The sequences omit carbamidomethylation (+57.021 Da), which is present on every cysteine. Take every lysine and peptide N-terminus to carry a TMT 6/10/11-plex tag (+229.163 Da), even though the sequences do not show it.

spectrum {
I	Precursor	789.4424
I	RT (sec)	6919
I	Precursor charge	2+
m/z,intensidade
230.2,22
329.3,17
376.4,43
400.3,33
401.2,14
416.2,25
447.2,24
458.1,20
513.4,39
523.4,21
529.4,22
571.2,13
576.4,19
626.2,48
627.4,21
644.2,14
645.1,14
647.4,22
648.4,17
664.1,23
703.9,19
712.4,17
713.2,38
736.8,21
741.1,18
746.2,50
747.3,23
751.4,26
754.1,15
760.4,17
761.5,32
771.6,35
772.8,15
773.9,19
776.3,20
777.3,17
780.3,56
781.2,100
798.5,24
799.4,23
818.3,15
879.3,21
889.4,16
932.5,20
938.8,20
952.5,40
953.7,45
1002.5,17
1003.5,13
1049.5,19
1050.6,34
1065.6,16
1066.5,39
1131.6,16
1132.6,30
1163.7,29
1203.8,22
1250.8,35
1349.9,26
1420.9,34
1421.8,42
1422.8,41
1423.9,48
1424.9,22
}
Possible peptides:
1. WICELAQ[Deamidated]AK: 99%
Chemical formula: C66[13C]8H118N14[15N]2O19S
Precursor mass error: +0.9 ppm
Explained intensity: 19%
Backbone bonds with an ion: 8 of 8
From protein: phosphoenolpyruvate carboxykinase (GTP) (PAPYR_1883, A0ABQ8UUK3)
Protein positions: 609-617
Measured neutral mass: 1576.870 Da
Fragment ions:
m/z 376.4: y1
m/z 447.2: y2
m/z 576.4: y3
m/z 647.4: y4
m/z 760.4: y5
m/z 889.4: y6
m/z 1049.5: y7
m/z 416.2: b1
m/z 529.4: b2
m/z 818.3: b4
m/z 1002.5: b6
m/z 1131.6: b7
m/z 780.3: parent-H2O^2+
m/z 1003.5: b6 iso1

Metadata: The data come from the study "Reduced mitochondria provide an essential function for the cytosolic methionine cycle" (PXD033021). The sample under study is from Paratrimastix pyriformis. Recorded for this sample: material: cells; tmt channels: differential centrifugation subcellular fractions (LOPIT). The enzyme used for digestion was trypsin. Which instrument and fragmentation? Orbitrap Fusion and CID. Fragments were measured at unit resolution, so match them within 0.5 m/z.